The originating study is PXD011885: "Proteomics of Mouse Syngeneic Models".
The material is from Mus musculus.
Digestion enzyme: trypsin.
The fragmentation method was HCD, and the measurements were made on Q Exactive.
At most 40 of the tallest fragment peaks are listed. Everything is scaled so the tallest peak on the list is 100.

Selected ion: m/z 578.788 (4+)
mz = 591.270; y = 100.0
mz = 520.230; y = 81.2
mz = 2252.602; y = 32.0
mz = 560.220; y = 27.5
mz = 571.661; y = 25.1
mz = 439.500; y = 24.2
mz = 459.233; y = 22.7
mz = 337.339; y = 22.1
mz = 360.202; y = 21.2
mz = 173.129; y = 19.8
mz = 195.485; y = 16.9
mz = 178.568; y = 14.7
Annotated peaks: [(360.202, "y3"), (520.230, "y4"), (591.270, "y5")]
ID: LGIPDSHIVLMLADDMAC(cam)NAR
Match probability: 60%
Also possible: n/a